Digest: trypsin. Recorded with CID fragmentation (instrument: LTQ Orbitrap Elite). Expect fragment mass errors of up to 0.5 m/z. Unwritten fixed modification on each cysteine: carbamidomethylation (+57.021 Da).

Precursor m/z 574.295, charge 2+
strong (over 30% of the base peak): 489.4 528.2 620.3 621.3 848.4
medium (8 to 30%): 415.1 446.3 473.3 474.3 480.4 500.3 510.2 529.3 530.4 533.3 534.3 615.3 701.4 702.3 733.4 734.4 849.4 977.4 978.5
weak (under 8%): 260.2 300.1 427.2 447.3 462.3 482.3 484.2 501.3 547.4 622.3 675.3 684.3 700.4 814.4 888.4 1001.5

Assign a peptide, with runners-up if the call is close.
* GLEDISSGELK: 99%

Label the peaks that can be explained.
260.2 [y2] | 300.1 [b3] | 415.1 [b4] | 446.3 [y4] | 480.4 [y9-H2O 2+] | 489.4 [y9 2+] | 500.3 [a5] | 510.2 [b5-H2O] | 528.2 [b5] | 529.3 [b5 13C] | 533.3 [y5] | 534.3 [y5 13C] | 615.3 [b6] | 620.3 [y6] | 621.3 [y6 13C] | 684.3 [b7-H2O] | 702.3 [b7] | 733.4 [y7] | 734.4 [y7 13C] | 848.4 [y8] | 849.4 [y8 13C] | 888.4 [b9] | 977.4 [y9] | 978.5 [y9 13C] | 1001.5 [b10]